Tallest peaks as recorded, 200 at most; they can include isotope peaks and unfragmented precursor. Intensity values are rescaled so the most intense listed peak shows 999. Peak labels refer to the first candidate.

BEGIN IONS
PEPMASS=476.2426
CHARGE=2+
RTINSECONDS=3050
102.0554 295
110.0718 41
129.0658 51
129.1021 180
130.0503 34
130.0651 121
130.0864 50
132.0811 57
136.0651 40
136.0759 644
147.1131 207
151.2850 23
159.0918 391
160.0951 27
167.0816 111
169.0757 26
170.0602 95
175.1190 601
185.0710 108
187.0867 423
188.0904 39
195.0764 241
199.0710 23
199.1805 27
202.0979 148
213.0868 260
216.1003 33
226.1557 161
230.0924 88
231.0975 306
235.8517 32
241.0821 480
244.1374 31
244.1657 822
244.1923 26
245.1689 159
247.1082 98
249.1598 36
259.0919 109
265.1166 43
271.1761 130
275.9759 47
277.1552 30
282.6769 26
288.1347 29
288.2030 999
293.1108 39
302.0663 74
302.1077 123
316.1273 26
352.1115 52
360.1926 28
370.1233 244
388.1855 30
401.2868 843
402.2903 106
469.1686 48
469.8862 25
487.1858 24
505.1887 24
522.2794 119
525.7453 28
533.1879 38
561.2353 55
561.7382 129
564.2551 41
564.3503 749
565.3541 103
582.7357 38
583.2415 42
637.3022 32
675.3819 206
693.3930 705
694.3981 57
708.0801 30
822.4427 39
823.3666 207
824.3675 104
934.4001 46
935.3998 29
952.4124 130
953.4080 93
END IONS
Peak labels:
175.1190	y1+ +R
288.2030	y2+ +L
401.2868	y3+ +L
564.3503	y4+ +Y
282.6769	y4++
693.3930	y5+ +E
822.4427	y6+ +E
259.0919	b2+ +EE
271.1761	y2-NH3+
675.3819	y5-H2O+
241.0821	b2-H2O+
370.1233	b3-H2O+
533.1879	b4-H2O+
102.0554	a1+
231.0975	a2+
249.1598	internal YL-CO
265.1166	internal EY-CO
277.1552	internal YL
293.1108	internal EY
136.0759	immonium Y
402.2903	y3+ isotope
565.3541	y4+ isotope
694.3981	y5+ isotope
Proposed sequence: EEEYLLR
Probability: 60%
Alternative assignments: EEEYIIR, 30%; EEEYILR, 10%

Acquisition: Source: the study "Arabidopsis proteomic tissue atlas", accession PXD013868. The specimen is from Arabidopsis thaliana. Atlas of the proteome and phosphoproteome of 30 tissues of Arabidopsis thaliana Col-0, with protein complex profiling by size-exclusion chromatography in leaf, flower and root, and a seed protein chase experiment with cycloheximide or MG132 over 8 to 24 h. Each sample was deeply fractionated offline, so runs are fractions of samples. Protease: trypsin. Instrument: Q Exactive HF, HCD.